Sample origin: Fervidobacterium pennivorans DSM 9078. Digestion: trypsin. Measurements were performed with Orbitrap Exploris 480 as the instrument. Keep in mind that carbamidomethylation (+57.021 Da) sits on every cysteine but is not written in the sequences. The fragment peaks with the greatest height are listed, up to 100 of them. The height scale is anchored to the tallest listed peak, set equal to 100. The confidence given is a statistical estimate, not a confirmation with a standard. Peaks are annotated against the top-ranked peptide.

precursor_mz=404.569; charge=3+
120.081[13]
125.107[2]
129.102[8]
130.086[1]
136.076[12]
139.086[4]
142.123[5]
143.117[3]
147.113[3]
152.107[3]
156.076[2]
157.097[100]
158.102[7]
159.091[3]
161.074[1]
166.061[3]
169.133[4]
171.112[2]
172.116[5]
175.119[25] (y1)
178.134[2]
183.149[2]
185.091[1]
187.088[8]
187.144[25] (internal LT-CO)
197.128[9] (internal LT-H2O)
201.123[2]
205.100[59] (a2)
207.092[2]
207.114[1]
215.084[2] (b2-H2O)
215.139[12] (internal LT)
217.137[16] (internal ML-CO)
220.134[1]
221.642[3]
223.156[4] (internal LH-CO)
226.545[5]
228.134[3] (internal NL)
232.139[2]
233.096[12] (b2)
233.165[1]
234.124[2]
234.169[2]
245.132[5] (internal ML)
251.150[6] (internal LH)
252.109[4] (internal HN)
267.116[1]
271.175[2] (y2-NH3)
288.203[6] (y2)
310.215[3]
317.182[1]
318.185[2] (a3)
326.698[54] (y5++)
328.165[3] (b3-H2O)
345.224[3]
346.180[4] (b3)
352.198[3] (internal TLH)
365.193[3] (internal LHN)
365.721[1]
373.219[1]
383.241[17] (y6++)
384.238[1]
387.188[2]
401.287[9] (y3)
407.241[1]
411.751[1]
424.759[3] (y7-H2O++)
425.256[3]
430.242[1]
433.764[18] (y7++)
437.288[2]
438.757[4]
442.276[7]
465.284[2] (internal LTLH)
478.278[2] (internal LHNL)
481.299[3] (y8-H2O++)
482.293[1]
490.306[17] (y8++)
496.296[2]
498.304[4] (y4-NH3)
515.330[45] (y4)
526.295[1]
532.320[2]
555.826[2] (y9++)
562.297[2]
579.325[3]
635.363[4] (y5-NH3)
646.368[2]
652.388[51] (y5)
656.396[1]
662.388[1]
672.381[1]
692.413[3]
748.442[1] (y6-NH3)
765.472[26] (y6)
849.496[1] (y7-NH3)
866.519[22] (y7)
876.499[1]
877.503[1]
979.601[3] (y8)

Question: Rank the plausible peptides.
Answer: TMLTLHNLIR, probability 99%

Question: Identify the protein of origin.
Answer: Phosphoenolpyruvate carboxykinase (Ferpe_0968, H9UC35), residues 325 to 334.

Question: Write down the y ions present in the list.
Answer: y1, y2, y3, y4, y5, y6, y7, y8 and y9.

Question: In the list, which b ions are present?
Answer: b2 and b3.

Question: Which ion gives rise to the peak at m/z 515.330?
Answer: At m/z 515.330 the ion is y4, which denotes the last 4 residues (NLIR), charge 1+.